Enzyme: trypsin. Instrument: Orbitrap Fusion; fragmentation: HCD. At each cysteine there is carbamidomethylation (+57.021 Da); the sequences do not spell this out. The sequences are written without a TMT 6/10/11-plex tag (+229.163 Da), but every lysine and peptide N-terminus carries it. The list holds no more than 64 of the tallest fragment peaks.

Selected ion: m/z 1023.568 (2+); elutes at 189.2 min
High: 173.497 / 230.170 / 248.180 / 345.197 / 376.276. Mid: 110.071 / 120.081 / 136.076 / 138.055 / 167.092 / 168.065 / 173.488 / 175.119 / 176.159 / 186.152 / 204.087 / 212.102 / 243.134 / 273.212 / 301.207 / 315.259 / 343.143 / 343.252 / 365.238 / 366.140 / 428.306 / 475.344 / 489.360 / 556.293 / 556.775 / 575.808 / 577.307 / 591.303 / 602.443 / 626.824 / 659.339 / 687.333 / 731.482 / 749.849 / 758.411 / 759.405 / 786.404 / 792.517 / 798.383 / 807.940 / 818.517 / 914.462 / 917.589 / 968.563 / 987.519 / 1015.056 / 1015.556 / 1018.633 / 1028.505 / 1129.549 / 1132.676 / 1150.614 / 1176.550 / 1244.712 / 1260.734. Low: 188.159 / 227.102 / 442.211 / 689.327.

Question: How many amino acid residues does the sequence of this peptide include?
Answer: Number of residues: 14.

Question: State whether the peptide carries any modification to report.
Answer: No, none.

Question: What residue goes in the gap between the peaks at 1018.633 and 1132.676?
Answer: The difference is 114.043, which corresponds to asparagine (N), residue mass 114.043.

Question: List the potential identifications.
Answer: DPNMVQNTVSELIK, very strong, 99%

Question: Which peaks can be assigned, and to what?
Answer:
- intact tag, 230.170
- internal-PNM, 343.143
- b1, 345.197
- y1, 376.276
- internal-PNMV, 442.211
- y2, 489.360
- b3, 556.293
- y3, 602.443
- a4, 659.339
- b4, 687.333
- y4, 731.482
- a5, 758.411
- b5, 786.404
- y5, 818.517
- b6, 914.462
- y6, 917.589
- precursor-NH3^2, 1015.056
- precursor-NH3^2 13C, 1015.556
- y7, 1018.633
- b7, 1028.505
- b8, 1129.549
- y8, 1132.676
- y9, 1260.734